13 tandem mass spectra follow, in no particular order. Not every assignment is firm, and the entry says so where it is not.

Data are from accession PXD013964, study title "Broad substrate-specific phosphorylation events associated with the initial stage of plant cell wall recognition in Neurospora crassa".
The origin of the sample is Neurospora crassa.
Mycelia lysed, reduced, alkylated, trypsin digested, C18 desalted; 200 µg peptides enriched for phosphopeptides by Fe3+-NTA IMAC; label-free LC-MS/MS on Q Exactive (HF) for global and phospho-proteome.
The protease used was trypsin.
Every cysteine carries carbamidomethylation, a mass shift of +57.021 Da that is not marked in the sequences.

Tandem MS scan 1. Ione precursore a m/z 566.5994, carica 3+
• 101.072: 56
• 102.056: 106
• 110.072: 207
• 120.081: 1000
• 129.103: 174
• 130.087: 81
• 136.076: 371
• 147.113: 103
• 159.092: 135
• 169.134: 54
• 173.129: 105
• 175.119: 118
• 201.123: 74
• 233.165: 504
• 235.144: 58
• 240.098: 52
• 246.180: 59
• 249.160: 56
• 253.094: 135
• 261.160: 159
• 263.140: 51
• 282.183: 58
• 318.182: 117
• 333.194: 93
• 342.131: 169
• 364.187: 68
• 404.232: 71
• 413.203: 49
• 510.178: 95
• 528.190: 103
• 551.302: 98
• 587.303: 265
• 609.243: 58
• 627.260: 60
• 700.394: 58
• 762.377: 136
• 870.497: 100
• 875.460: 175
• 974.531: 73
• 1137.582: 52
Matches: {"HDMGSVEQYVFAWK as its M+1 isotope": "99%"}
PTMs: none
Elemental formula: C78H109N19O22S
Share of listed intensity explained: 57%
Peak annotations: imm. Q at 101.072, imm. E at 102.056, imm. H at 110.072, imm. F at 120.081, y1-H2O at 129.103, y1-NH3 at 130.087, imm. Y at 136.076, y1 at 147.113, imm. W at 159.092, internal YV-CO at 235.144, b2 at 253.094, internal YV at 263.140, internal VFA at 318.182, y2 at 333.194, y3 at 404.232, b5-H2O at 510.178, b5 at 528.190, y4 at 551.302, b6-H2O at 609.243, b6 at 627.260

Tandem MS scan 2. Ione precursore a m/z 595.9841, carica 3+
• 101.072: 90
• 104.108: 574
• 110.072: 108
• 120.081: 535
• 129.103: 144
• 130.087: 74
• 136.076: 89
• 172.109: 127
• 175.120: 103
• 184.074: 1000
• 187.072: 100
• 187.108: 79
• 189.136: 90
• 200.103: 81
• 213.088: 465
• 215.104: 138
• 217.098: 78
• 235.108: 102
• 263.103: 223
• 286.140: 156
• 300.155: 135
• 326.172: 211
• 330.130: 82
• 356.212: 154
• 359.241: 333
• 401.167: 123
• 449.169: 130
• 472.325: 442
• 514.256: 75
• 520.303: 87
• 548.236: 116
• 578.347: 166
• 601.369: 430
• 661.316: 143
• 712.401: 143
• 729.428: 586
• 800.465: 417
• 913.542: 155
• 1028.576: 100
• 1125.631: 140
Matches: {"FDVDALPDLAQELGIR[Methyl]": "90%"}
PTMs: methylation on R16
Elemental formula: C80H128N20O26
Error: -0.2 ppm
Share of listed intensity explained: 69%
Peak annotations: imm. Q at 101.072, imm. F at 120.081, y1-NH3 at 172.109, internal DA at 187.072, internal DV-CO at 187.108, y1 at 189.136, internal AQ at 200.103, internal PD at 213.088, internal DV at 215.104, a2 at 235.108, b2 at 263.103, internal VDA at 286.140, internal DAL at 300.155, internal LPD at 326.172, internal DVD at 330.130, y6-H2O++ at 356.212, y3 at 359.241, internal DVDA at 401.167, y4 at 472.325, b5 at 548.236, y5 at 601.369, b6 at 661.316, y6-NH3 at 712.401, y6 at 729.428, y7 at 800.465, y8 at 913.542, y9 at 1028.576, y10 at 1125.631

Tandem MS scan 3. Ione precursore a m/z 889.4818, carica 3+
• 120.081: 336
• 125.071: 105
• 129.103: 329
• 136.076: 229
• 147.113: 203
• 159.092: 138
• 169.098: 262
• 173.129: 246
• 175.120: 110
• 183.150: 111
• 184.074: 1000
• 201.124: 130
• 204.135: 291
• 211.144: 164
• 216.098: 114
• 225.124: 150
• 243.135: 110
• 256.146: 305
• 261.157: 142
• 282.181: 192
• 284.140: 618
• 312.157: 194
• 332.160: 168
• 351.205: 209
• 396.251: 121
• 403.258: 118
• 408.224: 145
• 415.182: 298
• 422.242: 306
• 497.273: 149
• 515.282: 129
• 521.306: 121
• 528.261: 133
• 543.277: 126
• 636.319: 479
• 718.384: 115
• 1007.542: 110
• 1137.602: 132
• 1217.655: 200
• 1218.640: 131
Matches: {"ISVTNIPAYLSEEQIMELLVAFGK as its M+1 isotope": "90%"}
PTMs: none
Elemental formula: C122H197N27O37S
Share of listed intensity explained: 38%
Peak annotations: imm. F at 120.081, y1-H2O at 129.103, imm. Y at 136.076, y1 at 147.113, a2 at 173.129, b2 at 201.124, y2 at 204.135, y5++ at 261.157, b3-H2O at 282.181, internal PAY at 332.160, y3 at 351.205, y4 at 422.242, b5-H2O at 497.273, b5 at 515.282, y5 at 521.306, y9 at 1007.542

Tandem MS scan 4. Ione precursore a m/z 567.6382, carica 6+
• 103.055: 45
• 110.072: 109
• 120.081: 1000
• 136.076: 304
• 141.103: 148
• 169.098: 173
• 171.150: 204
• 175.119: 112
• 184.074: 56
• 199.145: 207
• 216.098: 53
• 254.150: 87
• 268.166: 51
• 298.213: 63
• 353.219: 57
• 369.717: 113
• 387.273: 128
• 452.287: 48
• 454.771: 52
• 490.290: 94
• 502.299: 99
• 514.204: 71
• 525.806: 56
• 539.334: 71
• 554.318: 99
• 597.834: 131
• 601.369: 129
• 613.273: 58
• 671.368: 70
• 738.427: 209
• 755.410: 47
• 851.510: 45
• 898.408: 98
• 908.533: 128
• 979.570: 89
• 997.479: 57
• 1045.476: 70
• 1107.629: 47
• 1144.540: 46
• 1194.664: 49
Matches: {"VVVATYFGDIVHNFDVLPAFSGAAGLHVDLVR as its M+2 isotope": "80%", "VVVATYFGDIVHN[Deamidated]FDVLPAFSGAAGLHVDLVR as its M+1 isotope": "10%"}
The 1 Da shift has two readings: isotope or deamidation.
Peak annotations (top candidate): imm. H at 110.072, imm. F at 120.081, imm. Y at 136.076, internal PA-CO at 141.103, internal PA at 169.098, a2 at 171.150, y1 at 175.119, b2 at 199.145, internal SGA at 216.098, b3 at 298.213, y6++ at 369.717, y3 at 387.273, b5-H2O at 452.287, y8++ at 454.771, y9++ at 490.290, y4 at 502.299, internal HNFD at 514.204, y10++ at 525.806, y11++ at 554.318, y12++ at 597.834, y5 at 601.369, y13++ at 671.368, y6 at 738.427, y15++ at 755.410, y7 at 851.510, y8 at 908.533, y9 at 979.570, y11 at 1107.629, y12 at 1194.664

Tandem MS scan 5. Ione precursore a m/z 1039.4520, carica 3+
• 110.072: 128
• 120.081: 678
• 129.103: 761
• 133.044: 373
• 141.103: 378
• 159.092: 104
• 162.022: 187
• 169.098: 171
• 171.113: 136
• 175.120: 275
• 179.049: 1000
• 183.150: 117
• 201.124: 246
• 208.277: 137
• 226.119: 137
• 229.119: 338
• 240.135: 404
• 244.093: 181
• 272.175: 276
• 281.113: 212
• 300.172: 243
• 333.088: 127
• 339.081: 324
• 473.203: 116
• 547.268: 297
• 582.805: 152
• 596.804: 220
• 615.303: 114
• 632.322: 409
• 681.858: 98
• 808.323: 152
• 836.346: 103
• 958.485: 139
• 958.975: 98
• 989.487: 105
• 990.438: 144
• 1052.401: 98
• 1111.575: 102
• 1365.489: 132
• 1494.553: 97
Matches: {"KIEGEGHEGVGVAVLGEDQGEGGEGDVDGCC as its M+1 isotope": "60%"}
Peak annotations: imm. H at 110.072, imm. C(cam) at 133.044, y1 at 179.049, internal GEG at 244.093, internal DGC at 333.088, y2 at 339.081, b11++ at 547.268, b12++ at 596.804, b13++ at 632.322, b14++ at 681.858

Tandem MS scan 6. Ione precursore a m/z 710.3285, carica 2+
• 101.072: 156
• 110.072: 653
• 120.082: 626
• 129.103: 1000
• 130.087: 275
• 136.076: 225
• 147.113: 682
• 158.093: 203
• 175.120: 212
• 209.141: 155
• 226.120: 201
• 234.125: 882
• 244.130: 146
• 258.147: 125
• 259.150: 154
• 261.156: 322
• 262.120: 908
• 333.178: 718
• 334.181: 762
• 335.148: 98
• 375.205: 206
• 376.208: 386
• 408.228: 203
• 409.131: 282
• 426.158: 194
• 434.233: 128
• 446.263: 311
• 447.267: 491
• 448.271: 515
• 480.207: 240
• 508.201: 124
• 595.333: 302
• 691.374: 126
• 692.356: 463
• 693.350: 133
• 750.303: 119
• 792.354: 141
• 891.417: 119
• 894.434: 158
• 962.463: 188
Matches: {"QCHVGADGSVFNK as its M+1 isotope": "90%"}
PTMs: only the fixed ones
Elemental formula: C59H91N19O20S
Share of listed intensity explained: 37%
Peak annotations: a1 at 101.072, imm. H at 110.072, imm. F at 120.082, y1-H2O at 129.103, y1-NH3 at 130.087, y1 at 147.113, y2-NH3 at 244.130, y2 at 261.156, y3 at 408.228, b3-NH3 at 409.131, b3 at 426.158, b4-NH3 at 508.201, b7-H2O at 750.303, y9 at 894.434

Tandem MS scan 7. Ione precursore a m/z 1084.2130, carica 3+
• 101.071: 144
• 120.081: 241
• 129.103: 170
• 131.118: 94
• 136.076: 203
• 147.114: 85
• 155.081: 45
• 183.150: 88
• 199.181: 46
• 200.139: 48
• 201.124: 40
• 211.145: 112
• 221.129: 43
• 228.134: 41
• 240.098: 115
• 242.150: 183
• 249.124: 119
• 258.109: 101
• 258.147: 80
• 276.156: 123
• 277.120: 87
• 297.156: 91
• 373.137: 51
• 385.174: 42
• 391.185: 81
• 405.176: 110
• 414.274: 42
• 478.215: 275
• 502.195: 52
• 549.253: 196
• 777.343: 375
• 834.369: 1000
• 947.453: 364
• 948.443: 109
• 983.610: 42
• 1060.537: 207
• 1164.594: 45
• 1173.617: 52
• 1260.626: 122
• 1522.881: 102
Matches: {"IQEDPLLHAFGYTFEQVSLLLGPMASDEK as its M+2 isotope": "85%"}
PTMs: none
Elemental formula: C148H226N34O46S
Share of listed intensity explained: 88%
Peak annotations: imm. Q at 101.071, imm. F at 120.081, y1-H2O at 129.103, imm. Y at 136.076, y1 at 147.114, internal GP at 155.081, internal PL-CO at 183.150, internal QV-CO at 200.139, internal SL at 201.124, internal PL at 211.145, internal TF-CO at 221.129, internal QV at 228.134, internal QE-H2O at 240.098, b2 at 242.150, internal TF at 249.124, internal QE at 258.109, y2-H2O at 258.147, y2 at 276.156, internal FE at 277.120, internal QED at 373.137, y3 at 391.185, internal FEQ at 405.176, y4 at 478.215, internal PMASD at 502.195, y5 at 549.253, y7 at 777.343, y8 at 834.369, y9 at 947.453, y10 at 1060.537, b10 at 1164.594, y11 at 1173.617

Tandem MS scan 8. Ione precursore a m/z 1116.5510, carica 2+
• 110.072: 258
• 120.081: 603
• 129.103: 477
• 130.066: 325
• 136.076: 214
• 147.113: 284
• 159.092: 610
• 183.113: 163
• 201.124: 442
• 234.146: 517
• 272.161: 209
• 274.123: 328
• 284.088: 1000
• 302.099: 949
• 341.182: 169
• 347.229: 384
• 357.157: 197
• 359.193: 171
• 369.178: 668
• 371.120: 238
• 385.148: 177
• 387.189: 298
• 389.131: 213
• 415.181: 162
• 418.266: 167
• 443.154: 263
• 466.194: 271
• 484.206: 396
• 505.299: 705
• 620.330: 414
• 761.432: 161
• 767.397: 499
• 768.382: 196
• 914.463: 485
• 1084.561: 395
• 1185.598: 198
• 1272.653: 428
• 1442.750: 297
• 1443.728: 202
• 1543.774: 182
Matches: {"EGDISWTGLSTGLFFDSALSK as its M+1 isotope": "99%"}
PTMs: none
Elemental formula: C101H151N23O34
Share of listed intensity explained: 73%
Peak annotations: imm. F at 120.081, y1-H2O at 129.103, y1 at 147.113, imm. W at 159.092, internal IS-H2O at 183.113, internal IS at 201.124, y2 at 234.146, internal TGL at 272.161, b3-H2O at 284.088, b3 at 302.099, y3 at 347.229, internal TGLS at 359.193, a4 at 387.189, b4 at 415.181, y4 at 418.266, b5-H2O at 484.206, y5 at 505.299, y6 at 620.330, y7 at 767.397, y8 at 914.463, y10 at 1084.561, y11 at 1185.598, y12 at 1272.653, y14 at 1442.750, y15 at 1543.774

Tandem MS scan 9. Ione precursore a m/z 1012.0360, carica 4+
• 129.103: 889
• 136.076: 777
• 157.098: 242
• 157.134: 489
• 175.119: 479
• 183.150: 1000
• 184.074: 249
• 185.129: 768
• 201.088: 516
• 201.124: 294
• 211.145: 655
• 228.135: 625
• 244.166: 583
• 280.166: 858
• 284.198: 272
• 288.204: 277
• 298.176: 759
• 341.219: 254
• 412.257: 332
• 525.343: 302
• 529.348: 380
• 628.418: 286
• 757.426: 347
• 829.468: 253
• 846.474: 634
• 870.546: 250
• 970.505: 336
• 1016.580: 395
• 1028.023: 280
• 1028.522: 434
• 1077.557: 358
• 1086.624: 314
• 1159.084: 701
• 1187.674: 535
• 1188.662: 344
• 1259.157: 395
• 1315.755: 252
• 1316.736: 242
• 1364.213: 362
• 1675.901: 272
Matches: {"ALVQLSYAIGVAEPLSIYVDTYGTSDKTSEELVQIIR as its M+3 isotope": "99%"}
PTMs: none
Elemental formula: C182H293N43O60
Share of listed intensity explained: 91%
Peak annotations: internal GV-CO at 129.103, imm. Y at 136.076, internal GV at 157.098, a2 at 157.134, y1 at 175.119, internal PL-CO at 183.150, b2 at 185.129, internal AE at 201.088, internal LS at 201.124, internal PL at 211.145, internal VQ at 228.135, internal PLS-H2O at 280.166, b3 at 284.198, y2 at 288.204, internal PLS at 298.176, internal LVQ at 341.219, b4 at 412.257, b5 at 525.343, y4 at 529.348, y5 at 628.418, b7-H2O at 757.426, b8 at 846.474, y7 at 870.546, y17++ at 970.505, b10 at 1016.580, y18++ at 1028.023, y28+++ at 1028.522, y19++ at 1077.557, y9 at 1086.624, y20++ at 1159.084, y10 at 1187.674, y22++ at 1259.157, y11 at 1315.755, y24++ at 1364.213, y15 at 1675.901

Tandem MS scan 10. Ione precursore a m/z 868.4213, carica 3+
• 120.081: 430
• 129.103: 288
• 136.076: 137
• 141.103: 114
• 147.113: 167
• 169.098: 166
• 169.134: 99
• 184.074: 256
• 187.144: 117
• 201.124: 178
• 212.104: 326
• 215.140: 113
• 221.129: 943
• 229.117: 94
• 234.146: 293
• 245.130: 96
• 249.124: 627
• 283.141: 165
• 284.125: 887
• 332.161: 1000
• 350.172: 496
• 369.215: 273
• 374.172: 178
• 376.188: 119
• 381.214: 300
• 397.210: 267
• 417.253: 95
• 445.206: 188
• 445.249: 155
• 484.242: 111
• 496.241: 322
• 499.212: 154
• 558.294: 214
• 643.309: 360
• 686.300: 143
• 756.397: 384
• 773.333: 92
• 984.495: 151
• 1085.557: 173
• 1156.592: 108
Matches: {"TFTLPADISSDSPNATDILFDFSK as its M+1 isotope": "70%", "TFTLPADISSDSPN[Deamidated]ATDILFDFSK": "20%"}
The 1 Da shift has two readings: isotope or deamidation.
Peak annotations (top candidate): imm. F at 120.081, y1-H2O at 129.103, internal PA-CO at 141.103, y1 at 147.113, internal PA at 169.098, internal TL-CO at 187.144, internal IS at 201.124, internal PN at 212.104, internal TL at 215.140, a2 at 221.129, internal DI at 229.117, y2 at 234.146, b2 at 249.124, internal PNA at 283.141, internal PAD at 284.125, b3-H2O at 332.161, b3 at 350.172, internal LFD at 376.188, y3 at 381.214, internal LPAD at 397.210, b4-H2O at 445.249, y8-NH3++ at 484.242, y4 at 496.241, internal PNATD at 499.212, y5 at 643.309, y6 at 756.397, y9 at 1085.557, y10 at 1156.592

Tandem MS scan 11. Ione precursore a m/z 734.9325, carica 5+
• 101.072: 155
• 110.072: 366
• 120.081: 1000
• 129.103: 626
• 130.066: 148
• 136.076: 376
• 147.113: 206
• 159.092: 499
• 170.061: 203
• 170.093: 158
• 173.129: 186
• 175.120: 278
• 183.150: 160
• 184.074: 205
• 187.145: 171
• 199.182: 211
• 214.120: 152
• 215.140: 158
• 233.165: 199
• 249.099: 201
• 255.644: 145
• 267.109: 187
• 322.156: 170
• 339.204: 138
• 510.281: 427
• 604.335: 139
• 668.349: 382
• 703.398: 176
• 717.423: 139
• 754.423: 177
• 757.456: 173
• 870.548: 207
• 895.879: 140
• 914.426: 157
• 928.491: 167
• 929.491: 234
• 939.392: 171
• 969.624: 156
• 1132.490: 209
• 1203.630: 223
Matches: {"WYDKPLQFIVNDN[Deamidated]GTSGFMGEHSMMDGTPTHR as its M+1 isotope": "30%", "WYDKPLQFIVNDNGTSGFMGEHSMMDGTPTHR as its M+2 isotope": "20%", "WYDKPLQFIVN[Deamidated]DNGTSGFMGEHSMMDGTPTHR as its M+1 isotope": "5%"}
The 1 Da shift has two readings: isotope or deamidation.
Peak annotations (top candidate): imm. Q at 101.072, imm. H at 110.072, imm. F at 120.081, imm. Y at 136.076, imm. W at 159.092, y1 at 175.120, internal VN at 214.120, internal EH-H2O at 249.099, y4++ at 255.644, internal EH at 267.109, a2 at 322.156, internal PLQ at 339.204, y4 at 510.281, y6 at 668.349, y16++ at 895.879, y8 at 914.426, y17++ at 939.392, y10 at 1132.490

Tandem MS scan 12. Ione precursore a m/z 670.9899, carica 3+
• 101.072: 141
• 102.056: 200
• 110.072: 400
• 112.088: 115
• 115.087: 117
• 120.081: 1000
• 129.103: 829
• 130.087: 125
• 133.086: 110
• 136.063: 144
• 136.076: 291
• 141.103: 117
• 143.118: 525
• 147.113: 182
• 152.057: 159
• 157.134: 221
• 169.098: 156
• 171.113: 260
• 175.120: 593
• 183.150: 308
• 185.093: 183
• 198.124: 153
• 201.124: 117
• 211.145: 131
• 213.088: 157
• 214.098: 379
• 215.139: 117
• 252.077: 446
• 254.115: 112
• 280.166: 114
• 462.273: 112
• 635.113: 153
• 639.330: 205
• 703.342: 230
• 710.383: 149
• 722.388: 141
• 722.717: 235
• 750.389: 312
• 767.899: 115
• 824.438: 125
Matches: {"S[Phospho]QSKPPHARPTPESSAPR as its M+1 isotope": "20%", "SQS[Phospho]KPPHARPTPESSAPR as its M+1 isotope": "5%"}
The site of the modification is ambiguous.
Peak annotations (top candidate): imm. Q at 101.072, imm. E at 102.056, imm. H at 110.072, imm. R-NH3 at 112.088, y1 at 175.120, y14++ at 750.389

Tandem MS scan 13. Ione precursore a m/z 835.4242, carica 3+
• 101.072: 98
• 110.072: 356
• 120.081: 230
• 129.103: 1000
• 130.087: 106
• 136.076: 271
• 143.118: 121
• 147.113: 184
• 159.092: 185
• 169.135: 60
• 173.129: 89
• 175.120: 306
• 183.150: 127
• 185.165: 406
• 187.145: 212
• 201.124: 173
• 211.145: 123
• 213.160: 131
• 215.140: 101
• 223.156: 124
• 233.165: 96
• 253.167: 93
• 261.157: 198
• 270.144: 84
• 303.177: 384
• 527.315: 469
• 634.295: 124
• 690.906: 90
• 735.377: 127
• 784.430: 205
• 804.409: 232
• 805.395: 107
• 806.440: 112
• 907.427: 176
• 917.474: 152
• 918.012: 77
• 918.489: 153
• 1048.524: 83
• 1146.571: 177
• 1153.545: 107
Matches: {"LKDEWTNGGKDPLMLGLNCVGGK as its M+2 isotope": "80%", "LKDEWTN[Deamidated]GGKDPLMLGLNCVGGK as its M+1 isotope": "10%"}
The 1 Da shift has two readings: isotope or deamidation.
Peak annotations (top candidate): y1-H2O at 129.103, y1-NH3 at 130.087, y1 at 147.113, imm. W at 159.092, y3 at 261.157, y6 at 634.295, y8 at 804.409, y9 at 917.474, y10 at 1048.524